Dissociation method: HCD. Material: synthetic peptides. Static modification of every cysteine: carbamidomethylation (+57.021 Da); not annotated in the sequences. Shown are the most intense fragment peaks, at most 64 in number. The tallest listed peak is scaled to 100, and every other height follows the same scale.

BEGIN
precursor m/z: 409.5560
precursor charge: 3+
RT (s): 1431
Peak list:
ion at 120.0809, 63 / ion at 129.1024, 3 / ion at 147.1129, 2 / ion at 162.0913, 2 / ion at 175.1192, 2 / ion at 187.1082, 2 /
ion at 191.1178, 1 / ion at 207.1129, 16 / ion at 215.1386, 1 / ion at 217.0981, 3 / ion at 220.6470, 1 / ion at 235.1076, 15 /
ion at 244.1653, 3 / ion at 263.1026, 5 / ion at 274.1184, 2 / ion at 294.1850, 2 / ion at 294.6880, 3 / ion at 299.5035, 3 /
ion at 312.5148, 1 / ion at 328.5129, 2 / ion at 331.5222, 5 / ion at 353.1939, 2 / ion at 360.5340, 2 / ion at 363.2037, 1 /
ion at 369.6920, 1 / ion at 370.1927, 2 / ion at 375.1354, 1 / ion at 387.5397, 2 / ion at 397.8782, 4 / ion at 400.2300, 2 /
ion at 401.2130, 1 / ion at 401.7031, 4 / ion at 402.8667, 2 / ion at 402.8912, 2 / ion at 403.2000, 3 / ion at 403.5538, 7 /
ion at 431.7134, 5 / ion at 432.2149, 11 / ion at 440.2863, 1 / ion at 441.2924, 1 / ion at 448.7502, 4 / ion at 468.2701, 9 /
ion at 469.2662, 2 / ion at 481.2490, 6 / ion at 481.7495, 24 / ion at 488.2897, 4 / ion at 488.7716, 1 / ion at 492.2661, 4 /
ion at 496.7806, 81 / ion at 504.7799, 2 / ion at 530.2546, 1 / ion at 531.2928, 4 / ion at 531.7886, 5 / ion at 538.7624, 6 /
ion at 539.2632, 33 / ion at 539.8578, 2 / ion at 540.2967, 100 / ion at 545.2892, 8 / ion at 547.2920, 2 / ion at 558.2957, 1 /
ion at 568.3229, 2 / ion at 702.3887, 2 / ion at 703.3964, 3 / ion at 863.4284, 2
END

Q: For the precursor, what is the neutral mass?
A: It comes to 1225.646 Da, via (m/z − 1.00728) × 3.

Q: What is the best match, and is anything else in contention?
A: FSGPLHRAWR
Assignment confidence: 0.99

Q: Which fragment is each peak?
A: y1 at 175.1192, y5^2 at 363.2037, y7^2 at 468.2701, y7^3 at 312.5148, y8^2 at 496.7806, y8^3 at 331.5222, y9^2 at 540.2967, y9^3 at 360.5340, b2 at 235.1076, y9-18^2 at 531.2928, y9-17^2 at 531.7886, b2-18 at 217.0981, b3-18 at 274.1184, a2 at 207.1129, parent-18^3 at 403.5538, imm. F at 120.0809